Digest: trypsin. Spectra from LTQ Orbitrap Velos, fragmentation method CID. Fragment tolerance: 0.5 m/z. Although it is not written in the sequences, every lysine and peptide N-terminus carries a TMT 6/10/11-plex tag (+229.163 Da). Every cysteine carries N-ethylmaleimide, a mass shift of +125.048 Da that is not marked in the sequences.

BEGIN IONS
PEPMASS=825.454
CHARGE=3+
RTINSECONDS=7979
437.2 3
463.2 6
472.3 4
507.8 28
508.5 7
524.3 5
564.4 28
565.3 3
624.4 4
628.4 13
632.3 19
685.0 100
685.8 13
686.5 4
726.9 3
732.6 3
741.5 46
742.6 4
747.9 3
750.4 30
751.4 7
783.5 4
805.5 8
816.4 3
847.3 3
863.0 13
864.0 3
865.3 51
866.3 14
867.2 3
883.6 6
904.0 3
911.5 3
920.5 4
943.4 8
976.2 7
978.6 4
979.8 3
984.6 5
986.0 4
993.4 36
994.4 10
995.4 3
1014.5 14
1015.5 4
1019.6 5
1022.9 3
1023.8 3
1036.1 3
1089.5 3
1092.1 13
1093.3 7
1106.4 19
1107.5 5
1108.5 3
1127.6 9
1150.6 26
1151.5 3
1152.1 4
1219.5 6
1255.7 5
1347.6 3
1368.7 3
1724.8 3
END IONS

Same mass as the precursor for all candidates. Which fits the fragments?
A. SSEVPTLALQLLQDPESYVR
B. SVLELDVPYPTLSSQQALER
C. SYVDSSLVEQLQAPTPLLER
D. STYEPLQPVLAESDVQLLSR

The answer is A.

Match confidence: 99%
Ion assignments: y3 (437.2), b8 2+ (507.8), y4 (524.3), b9 2+ (564.4), b10 2+ (628.4), b4 (632.3), b11 2+ (685.0), b12 2+ (741.5), y6 (750.4), y6 isotope (751.4), b13 2+ (805.5), y7-H2O (847.3), b14 2+ (863.0), y7 (865.3), y7 isotope (866.3), b15 2+ (911.5), b7 (943.4), y8 (993.4), y8 isotope (994.4), b8 (1014.5), b8 isotope (1015.5), b17 2+ (1019.6), y18 2+ (1036.1), y9-NH3 (1089.5), b18-H2O 2+ (1092.1), y9 (1106.4), y9 isotope (1107.5), b9 (1127.6), b19 2+ (1150.6), y10 (1219.5), b10 (1255.7), y11 (1347.6), b11 (1368.7), b14 (1724.8)